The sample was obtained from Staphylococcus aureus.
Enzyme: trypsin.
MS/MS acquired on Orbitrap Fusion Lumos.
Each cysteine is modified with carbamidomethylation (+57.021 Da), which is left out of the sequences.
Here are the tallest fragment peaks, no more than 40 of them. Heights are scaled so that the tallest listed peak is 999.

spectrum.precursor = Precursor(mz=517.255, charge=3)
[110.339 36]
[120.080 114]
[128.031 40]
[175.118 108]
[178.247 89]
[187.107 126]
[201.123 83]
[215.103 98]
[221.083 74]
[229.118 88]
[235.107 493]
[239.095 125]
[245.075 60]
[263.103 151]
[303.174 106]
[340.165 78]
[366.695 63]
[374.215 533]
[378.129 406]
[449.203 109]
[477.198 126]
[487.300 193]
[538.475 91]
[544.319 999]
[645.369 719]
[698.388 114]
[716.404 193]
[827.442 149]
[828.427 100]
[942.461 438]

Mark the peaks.
175.118	y1 +R
303.174	y2 +Q
374.215	y3 +A
487.300	y4 +L
544.319	y5 +G
645.369	y6 +T
716.404	y7 +A
263.103	b2 +N(+0.98)F
378.129	b3 +D
477.198	b4 +V
698.388	y7-H2O
827.442	y8-H2O
828.427	y8-NH3
942.461	y9-H2O
235.107	a2
449.203	a4
187.107	internal DV-CO
201.123	internal LD-CO
215.103	internal DV
229.118	internal LD
245.075	internal DE
120.080	Imm-F

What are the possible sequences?
N(+0.98)FDVLDEATGLAQR
Certainty: 0.98

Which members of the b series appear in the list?
b2, b3 and b4.

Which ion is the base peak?
m/z 544.319 corresponds to y5, i.e. the last 5 residues (GLAQR), charge 1+.